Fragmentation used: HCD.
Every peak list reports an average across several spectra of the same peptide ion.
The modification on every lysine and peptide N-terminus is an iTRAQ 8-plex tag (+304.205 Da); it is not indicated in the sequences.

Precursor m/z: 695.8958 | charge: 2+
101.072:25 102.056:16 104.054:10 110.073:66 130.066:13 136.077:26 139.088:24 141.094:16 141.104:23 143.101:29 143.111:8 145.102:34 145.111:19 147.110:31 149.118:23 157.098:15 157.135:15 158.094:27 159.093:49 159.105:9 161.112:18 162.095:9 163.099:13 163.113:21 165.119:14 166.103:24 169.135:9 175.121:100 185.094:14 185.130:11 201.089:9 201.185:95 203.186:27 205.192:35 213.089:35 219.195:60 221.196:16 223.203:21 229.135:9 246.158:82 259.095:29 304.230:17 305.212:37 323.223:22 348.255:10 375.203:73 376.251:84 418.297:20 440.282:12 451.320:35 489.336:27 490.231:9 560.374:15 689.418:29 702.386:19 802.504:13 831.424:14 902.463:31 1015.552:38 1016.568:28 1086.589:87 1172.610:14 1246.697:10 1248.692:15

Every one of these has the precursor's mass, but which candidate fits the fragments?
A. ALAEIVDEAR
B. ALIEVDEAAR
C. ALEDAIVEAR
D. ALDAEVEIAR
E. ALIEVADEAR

Option A.

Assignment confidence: almost certain, 99%
Annotated peaks:
ion	m/z
Imm-E	102.056
y1-NH3	158.094
y1	175.121
y2-NH3	229.135
y2	246.158
tag ion	305.212
a1	348.255
y3	375.203
b1	376.251
b2	489.336
y4	490.231
b3	560.374
b4	689.418
y6	702.386
b5	802.504
y7	831.424
y8	902.463
y9	1015.552
y9 iso1	1016.568